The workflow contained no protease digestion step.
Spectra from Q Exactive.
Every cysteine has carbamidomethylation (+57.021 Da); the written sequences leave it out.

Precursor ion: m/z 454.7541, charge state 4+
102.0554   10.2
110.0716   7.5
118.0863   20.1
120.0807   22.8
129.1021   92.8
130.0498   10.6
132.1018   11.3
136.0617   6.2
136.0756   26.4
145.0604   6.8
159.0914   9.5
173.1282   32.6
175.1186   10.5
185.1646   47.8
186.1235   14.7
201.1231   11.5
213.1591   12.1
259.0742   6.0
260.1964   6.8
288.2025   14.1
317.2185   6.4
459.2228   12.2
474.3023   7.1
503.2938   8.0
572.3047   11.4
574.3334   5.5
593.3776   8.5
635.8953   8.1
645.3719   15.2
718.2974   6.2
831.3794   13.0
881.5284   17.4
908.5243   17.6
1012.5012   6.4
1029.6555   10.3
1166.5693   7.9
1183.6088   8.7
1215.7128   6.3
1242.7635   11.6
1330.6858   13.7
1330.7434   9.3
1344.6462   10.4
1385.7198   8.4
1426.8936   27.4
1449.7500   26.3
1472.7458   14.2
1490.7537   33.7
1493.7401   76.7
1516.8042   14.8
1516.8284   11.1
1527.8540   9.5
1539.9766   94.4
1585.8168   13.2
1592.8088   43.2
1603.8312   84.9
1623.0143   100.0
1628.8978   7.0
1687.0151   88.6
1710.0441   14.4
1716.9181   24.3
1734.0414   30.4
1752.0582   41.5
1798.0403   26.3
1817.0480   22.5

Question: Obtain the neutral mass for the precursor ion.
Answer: From (m/z − 1.00728) × 4 we get 1814.987 Da.

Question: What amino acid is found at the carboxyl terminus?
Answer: L/I (leucine or isoleucine).

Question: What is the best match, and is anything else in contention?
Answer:
1. VLSGEDKSNIKAAWGKI | 99%

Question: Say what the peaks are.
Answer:
| m/z | ion |
|---|---|
| 102.0554 | imm(E) |
| 132.1018 | y(1) |
| 159.0914 | imm(W) |
| 185.1646 | a(2) |
| 213.1591 | b(2) |
| 260.1964 | y(2) |
| 317.2185 | y(3) |
| 503.2938 | y(4) |
| 574.3334 | y(5) |
| 645.3719 | y(6) |
| 1215.7128 | y(11) |
| 1330.7434 | y(12) |
| 1516.8042 | y(14) |
| 1585.8168 | y(15)-H2O |
| 1603.8312 | y(15) |
| 1716.9181 | y(16) |